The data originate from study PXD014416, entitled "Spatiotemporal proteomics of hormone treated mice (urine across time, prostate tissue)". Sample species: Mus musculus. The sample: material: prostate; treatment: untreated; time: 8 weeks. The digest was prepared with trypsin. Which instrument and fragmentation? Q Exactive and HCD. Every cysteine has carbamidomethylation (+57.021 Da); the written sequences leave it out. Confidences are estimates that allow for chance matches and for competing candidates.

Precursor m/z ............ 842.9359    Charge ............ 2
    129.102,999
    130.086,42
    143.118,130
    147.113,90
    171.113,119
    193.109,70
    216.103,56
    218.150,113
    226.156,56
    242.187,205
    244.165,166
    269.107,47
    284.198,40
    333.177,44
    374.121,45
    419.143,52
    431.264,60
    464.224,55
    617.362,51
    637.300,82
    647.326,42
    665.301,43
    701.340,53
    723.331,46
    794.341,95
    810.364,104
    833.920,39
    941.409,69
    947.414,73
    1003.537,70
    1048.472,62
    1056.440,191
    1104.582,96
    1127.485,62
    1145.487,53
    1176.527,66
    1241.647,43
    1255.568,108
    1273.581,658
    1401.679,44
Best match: GIIKPGATHSNEFDAK
Match probability: 99%
Theoretical neutral mass: 1683.8580 Da; Precursor error: -0.5 ppm; Bonds covered: 11 of 15; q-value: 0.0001; Protein: Inactive pancreatic lipase-related protein 1 (Pnliprp1, Q5BKQ4); Position in protein: 392-407; Taxon: Mus musculus; Residues whose order the peaks leave open: G1-I2, G6-A7, N11-F13
Matched peaks: y1 (147.113); y2 (218.150); y3 (333.177); y6 (723.331); y7 (810.364); y8 (947.414); y9 (1048.472); y11 (1176.527); y12 (1273.581); y12^2 (637.300); y13 (1401.679); y13^2 (701.340); b2 (171.113); b3 (284.198); y1-H2O (129.102); y1-NH3 (130.086); y12-H2O (1255.568); a2 (143.118); KP internal (226.156); IK internal (242.187); PGATH internal (464.224)